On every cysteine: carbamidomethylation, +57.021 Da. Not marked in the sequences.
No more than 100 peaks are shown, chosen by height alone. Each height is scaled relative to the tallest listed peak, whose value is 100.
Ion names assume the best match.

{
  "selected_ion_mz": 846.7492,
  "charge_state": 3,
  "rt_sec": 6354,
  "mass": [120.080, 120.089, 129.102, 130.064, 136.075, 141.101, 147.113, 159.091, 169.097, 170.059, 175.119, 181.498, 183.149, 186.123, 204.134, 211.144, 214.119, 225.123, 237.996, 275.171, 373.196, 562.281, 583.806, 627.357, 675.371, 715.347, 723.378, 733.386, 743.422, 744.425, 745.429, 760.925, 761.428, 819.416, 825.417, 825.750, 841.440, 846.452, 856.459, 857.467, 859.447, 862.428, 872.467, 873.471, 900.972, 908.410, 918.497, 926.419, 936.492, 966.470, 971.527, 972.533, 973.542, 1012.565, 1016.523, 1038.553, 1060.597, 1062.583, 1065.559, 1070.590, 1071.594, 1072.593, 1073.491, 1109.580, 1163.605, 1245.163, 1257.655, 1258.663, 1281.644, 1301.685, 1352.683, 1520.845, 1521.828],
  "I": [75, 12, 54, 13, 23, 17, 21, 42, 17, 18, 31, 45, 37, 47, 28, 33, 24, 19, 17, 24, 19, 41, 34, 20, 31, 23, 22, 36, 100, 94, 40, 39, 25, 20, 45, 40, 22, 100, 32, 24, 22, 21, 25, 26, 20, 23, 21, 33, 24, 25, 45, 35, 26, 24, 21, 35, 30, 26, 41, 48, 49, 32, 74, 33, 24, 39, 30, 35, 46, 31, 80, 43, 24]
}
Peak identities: 120.080 immonium F, 129.102 y1-H2O+, 147.113 y1+, 186.123 y2-H2O+, 204.134 y2+, 275.171 y3+, 562.281 y6+, 583.806 y11++, 675.371 y7+, 733.386 y14++, 825.417 p-CH4SO+++, 825.750 p-CH4SO+++ isotope, 841.440 y16-H2O++, 900.972 y17++, 908.410 b8-H2O+, 918.497 y9+, 926.419 b8+, 966.470 y18++, 1065.559 y10+, 1073.491 b9+, 1281.644 y12+, 1352.683 y13+
First choice: KSMM[Oxidation]IMTSFIADTFDKIASEAGK
Posterior probability: 0.50
Could also be: KSM[Oxidation]MIMTSFIADTFDKIASEAGK (0.35); KSMMIM[Oxidation]TSFIADTFDKIASEAGK (0.15)
The fragments leave the site open.
Source protein: Histone H2B (TGME49_305160, A0A125YHE2); Taxon: Toxoplasma gondii

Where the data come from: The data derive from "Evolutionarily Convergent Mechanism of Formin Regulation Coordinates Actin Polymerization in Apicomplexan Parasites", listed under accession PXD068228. The sample originates from Toxoplasma gondii ME49. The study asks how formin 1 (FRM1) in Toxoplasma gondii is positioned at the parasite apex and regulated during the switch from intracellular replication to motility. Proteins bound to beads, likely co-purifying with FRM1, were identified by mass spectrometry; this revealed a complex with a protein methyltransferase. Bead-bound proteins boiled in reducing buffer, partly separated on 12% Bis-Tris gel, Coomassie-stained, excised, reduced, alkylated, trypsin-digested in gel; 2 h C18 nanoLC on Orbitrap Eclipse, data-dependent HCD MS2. Recorded for this sample: strain: ME49; extract: in-gel tryptic digest. The enzyme used for digestion was trypsin. Data were collected on Orbitrap Eclipse.